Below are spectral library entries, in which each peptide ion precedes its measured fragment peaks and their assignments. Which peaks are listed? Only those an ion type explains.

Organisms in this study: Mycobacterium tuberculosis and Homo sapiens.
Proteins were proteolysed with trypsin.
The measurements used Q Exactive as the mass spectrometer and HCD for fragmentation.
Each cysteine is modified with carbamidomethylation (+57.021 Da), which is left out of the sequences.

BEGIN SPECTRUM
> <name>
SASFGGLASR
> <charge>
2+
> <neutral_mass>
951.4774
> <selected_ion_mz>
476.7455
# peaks
> 794.415 375 "y8",
> 707.379 183 "y7",
> 560.316 890 "y6",
> 503.292 113 "y5",
> 333.187 82 "y3",
> 246.107 71 "b3",
> 245.125 101 "y2-NH3",
> 228.133 80 "int. GGL",
> 228.096 83 "b3-H2O",
> 175.118 505 "y1",
> 159.076 541 "b2",
> 158.092 187 "y1-NH3",
> 131.081 644 "a2",
> 120.081 999 "Imm-F",
> 112.087 100 "Imm-R-NH3"
END SPECTRUM
Match confidence: near certain